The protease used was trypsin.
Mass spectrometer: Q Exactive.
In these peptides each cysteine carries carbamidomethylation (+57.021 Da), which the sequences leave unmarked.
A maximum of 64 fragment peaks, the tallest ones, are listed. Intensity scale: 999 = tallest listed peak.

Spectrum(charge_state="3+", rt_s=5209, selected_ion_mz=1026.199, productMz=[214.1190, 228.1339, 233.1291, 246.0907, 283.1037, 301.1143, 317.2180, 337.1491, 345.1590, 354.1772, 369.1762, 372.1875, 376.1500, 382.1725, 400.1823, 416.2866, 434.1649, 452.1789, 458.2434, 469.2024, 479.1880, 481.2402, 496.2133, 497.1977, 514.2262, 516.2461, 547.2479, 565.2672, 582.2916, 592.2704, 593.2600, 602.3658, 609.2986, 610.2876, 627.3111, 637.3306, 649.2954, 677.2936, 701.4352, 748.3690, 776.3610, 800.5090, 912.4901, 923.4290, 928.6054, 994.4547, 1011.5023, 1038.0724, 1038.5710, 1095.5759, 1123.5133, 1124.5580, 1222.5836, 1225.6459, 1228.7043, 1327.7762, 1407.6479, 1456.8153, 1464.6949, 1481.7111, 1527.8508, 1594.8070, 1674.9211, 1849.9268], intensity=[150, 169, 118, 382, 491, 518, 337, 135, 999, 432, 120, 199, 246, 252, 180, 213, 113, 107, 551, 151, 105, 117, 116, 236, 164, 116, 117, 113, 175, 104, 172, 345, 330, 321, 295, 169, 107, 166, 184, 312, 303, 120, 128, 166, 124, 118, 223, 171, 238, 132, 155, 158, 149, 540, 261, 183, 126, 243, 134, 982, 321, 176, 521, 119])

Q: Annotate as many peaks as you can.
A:
317.2180: y3
416.2866: y4
602.3658: y5
701.4352: y6
800.5090: y7
928.6054: y8
1228.7043: y11
1327.7762: y12
1456.8153: y13
1527.8508: y14
1674.9211: y15
1038.0724: y19 2+
1095.5759: y20 2+
1225.6459: y22 2+
301.1143: b3
400.1823: b4
514.2262: b5
627.3111: b6
283.1037: b3-H2O
382.1725: b4-H2O
496.2133: b5-H2O
497.1977: b5-NH3
609.2986: b6-H2O
610.2876: b6-NH3
372.1875: a4
214.1190: int. NV
228.1339: int. NL
376.1500: int. PYD
677.2936: int. PYDGPF
1038.5710: y19 2+ isotope

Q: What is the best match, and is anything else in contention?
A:
1. EGNVNLPYDGPFVFAEVNADKVVWVLGK (confident)

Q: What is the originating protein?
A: Transglutaminase-like domain-containing protein (DPMN_169876, A0A9D4DXB5), residues 455 to 482.